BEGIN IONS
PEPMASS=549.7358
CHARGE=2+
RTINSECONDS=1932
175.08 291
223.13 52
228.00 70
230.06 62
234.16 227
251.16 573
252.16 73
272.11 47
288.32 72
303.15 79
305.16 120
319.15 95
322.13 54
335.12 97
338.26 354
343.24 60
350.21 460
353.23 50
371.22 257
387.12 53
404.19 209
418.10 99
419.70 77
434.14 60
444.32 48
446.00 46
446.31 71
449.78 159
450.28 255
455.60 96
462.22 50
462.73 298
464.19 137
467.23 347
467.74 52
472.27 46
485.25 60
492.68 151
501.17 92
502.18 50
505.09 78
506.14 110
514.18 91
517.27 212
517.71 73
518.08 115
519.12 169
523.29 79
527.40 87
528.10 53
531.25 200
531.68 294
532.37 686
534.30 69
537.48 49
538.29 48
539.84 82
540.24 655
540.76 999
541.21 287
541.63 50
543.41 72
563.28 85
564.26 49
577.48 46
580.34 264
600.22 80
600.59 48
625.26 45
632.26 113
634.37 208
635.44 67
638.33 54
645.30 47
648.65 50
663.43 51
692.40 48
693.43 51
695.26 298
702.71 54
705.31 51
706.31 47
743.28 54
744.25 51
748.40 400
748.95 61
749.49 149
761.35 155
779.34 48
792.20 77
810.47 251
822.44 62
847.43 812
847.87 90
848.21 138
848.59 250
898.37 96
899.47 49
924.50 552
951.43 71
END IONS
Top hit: SSNDDLEYR
P(correct): 99%
Modified residues: none
Precursor error: -5.0 ppm
Bond coverage: 6 of 8
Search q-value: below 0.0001
From protein: Serine/threonine-protein phosphatase 2A 55 kDa regulatory subunit B (AB1Y20_015080, A0AB34K0D0)
Protein positions: 48-56
Taxon: Prymnesium parvum
Assignments:
| m/z | ion |
|---|---|
| 338.26 | y2 |
| 467.23 | y3 |
| 580.34 | y4 |
| 695.26 | y5 |
| 810.47 | y6 |
| 924.50 | y7 |
| 462.73 | y7++ |
| 404.19 | b4 |
| 519.12 | b5 |
| 632.26 | b6 |
| 761.35 | b7 |
| 450.28 | y3-NH3 |
| 563.28 | y4-NH3 |
| 272.11 | b3-NH3 |
| 387.12 | b4-NH3 |
| 501.17 | b5-H2O |
| 743.28 | b7-H2O |
| 175.08 | b2 or y1 |
| 540.76 | precursor-H2O++ |

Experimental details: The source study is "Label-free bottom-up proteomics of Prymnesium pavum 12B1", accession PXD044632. Organism: Prymnesium parvum. Experimental condition: strain: 12B1; material: lyophilized cell pellet; extract: tryptic peptides (urea/SDS lysate). Digestion protease: trypsin. Which instrument and fragmentation? Orbitrap Fusion and CID. Fragments were measured at unit resolution, so match them within 0.5 m/z.